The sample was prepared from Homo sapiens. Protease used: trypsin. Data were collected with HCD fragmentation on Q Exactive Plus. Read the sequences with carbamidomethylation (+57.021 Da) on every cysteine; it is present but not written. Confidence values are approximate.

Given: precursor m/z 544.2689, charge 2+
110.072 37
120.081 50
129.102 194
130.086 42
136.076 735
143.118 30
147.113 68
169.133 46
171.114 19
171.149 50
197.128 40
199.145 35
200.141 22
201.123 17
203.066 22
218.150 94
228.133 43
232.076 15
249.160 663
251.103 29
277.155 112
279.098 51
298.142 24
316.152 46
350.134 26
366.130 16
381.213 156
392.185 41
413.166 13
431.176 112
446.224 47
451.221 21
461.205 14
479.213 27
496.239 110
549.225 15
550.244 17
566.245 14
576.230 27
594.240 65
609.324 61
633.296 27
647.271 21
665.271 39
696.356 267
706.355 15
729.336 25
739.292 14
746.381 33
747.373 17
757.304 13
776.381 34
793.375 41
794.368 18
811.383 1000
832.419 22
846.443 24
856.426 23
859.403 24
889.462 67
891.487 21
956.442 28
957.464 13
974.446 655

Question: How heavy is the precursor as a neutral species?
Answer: First m/z − 1.00728, then × 2: 1086.523 Da.

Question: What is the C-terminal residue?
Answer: The residue is lysine (K).

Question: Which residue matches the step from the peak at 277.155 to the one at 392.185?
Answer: The gap comes to 115.030. The residue that fits is aspartate (D), residue mass 115.027.

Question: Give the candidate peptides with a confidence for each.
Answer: IYDSLDYAK
Posterior probability: 99%

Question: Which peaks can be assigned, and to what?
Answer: 147.113 is y1 | 218.150 is y2 | 381.213 is y3 | 496.239 is y4 | 609.324 is y5 | 696.356 is y6 | 811.383 is y7 | 974.446 is y8 | 277.155 is b2 | 392.185 is b3 | 479.213 is b4 | 129.102 is y1-H2O | 130.086 is y1-NH3 | 200.141 is y2-H2O | 201.123 is y2-NH3 | 793.375 is y7-H2O | 956.442 is y8-H2O | 461.205 is b4-H2O | 249.160 is a2 | 451.221 is a4 | 203.066 is int(DS) | 251.103 is int(YD-CO) | 279.098 is int(YD) | 298.142 is int(DSL-H2O) | 316.152 is int(DSL) | 350.134 is int(DYA) | 366.130 is int(YDS) | 431.176 is int(DSLD) | 136.076 is imm. Y

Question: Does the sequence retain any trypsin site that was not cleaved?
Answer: Missed cleavages: none.

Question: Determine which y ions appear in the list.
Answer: y1, y2, y3, y4, y5, y6, y7 and y8.

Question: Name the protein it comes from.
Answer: Small ribosomal subunit protein eS24 (RPS24, P62847), residues 75 to 83.